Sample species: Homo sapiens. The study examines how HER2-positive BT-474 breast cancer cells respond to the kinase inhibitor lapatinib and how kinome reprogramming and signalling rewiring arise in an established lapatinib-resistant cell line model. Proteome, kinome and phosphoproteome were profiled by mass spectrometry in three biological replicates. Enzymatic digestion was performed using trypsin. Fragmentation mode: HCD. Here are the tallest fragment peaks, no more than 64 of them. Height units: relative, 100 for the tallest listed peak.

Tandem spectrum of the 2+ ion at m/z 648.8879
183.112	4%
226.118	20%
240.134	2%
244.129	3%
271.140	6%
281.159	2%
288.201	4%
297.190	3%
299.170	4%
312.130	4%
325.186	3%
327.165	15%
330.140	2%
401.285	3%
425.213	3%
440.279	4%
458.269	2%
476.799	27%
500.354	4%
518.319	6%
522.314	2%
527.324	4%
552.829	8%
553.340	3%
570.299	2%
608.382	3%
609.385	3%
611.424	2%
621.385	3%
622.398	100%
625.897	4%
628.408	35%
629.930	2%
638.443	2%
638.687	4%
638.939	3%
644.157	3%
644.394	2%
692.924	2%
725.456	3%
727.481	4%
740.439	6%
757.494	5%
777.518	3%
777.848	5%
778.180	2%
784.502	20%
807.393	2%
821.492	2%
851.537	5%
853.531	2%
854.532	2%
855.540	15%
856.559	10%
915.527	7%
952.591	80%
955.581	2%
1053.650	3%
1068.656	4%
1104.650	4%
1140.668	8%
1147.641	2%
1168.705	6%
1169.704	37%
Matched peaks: 288.20 -> y2, 401.29 -> y3, 500.35 -> y4, 628.41 -> y5, 727.48 -> y6, 784.50 -> y7, 855.54 -> y8, 952.59 -> y9, 476.80 -> y9^2, 1053.65 -> y10, 527.32 -> y10^2, 1140.67 -> y11, 244.13 -> b2, 518.32 -> y10-H2O^2, 226.12 -> b2-H2O, 327.17 -> b3-H2O, 1104.65 -> b11-H2O, 325.19 -> internal-PAGV
Suggested sequence: [Carbamyl]-LSTPAGVQVILR
Confidence: fairly high
Molecular formula: C57H101N17O17; Calculated mass: 1295.7561 Da; Precursor mass error: +3.9 ppm; Bonds covered: 10 of 11; Protein's organism: Homo sapiens; Neutral mass: 1295.761 Da; Stretches of unproven order: L11-R12